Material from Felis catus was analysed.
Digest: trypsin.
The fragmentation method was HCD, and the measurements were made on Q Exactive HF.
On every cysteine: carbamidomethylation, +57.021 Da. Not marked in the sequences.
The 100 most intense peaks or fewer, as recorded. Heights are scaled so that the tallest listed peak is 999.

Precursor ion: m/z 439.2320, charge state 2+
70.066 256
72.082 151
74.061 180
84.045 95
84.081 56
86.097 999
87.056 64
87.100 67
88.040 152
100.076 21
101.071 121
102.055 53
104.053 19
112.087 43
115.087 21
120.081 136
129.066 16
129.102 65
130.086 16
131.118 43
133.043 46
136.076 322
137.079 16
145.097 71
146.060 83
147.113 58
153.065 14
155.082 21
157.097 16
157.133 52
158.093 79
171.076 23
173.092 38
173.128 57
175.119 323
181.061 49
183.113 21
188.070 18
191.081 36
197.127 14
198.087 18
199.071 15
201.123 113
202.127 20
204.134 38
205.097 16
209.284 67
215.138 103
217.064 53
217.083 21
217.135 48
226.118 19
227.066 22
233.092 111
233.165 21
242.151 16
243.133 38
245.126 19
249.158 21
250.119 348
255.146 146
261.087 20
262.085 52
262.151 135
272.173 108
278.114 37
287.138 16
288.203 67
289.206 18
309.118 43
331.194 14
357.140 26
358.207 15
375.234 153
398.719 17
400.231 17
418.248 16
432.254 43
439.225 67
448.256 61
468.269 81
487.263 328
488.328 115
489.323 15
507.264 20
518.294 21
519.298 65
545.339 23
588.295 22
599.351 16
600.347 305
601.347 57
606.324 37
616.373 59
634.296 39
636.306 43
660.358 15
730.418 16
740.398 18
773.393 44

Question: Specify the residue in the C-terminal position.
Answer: Arginine, R.

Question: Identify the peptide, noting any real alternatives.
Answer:
  M(+15.99)NQLLSR - 0.99

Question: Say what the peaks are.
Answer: 84.045 imm. Q-17, 86.097 imm. L/I, 87.056 imm. N, 87.100 imm. L/I iso1, 101.071 imm. Q, 104.053 imm. M, 112.087 imm. R-17, 158.093 y1-17, 175.119 y1, 198.087 b2-64, 245.126 y2-17, 262.085 b2, 262.151 y2, 358.207 y3-17, 375.234 y3, 599.351 y5-17, 616.373 y5, 730.418 y6

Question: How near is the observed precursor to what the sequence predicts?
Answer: theoretical_mz=439.2316; error=+0.8 ppm.

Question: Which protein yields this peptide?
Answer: Synapsin II (SYN2, A0ABI7WQI1), residues 419 to 425.

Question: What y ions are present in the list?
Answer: y1, y2, y3, y5 and y6.

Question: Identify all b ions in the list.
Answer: b2.